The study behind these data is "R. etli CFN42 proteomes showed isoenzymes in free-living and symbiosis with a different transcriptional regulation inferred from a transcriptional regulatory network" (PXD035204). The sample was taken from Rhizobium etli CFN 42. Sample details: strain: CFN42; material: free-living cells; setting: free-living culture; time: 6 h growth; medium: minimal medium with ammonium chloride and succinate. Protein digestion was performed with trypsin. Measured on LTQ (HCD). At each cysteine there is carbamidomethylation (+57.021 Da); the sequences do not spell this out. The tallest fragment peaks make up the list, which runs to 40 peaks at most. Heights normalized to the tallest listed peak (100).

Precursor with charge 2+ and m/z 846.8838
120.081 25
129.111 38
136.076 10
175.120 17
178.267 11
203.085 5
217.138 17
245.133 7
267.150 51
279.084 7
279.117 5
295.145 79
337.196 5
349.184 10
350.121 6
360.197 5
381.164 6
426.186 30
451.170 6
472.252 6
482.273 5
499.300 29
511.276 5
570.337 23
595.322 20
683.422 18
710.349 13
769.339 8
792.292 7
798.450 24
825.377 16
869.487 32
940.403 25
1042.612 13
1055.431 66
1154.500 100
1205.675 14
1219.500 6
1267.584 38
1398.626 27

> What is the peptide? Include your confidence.
- FFMIVDDDDFVSSR - 99%

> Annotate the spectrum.
1154.500  y10
295.145  b2
1055.431  y9
267.150  a2
1267.584  y11
426.186  b3
1398.626  y12
120.081  Imm-F
940.403  y8
595.322  y5
217.138  internal MI-CO
175.120  y1
825.377  y7
710.349  y6
349.184  y3
245.133  internal MI
279.117  internal FM

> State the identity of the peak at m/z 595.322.
Ion: y5. m/z: 595.322. Corresponds to the last 5 residues (FVSSR), charge 1+.

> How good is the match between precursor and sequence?
Error +1.7 ppm vs. calculated m/z 846.8823.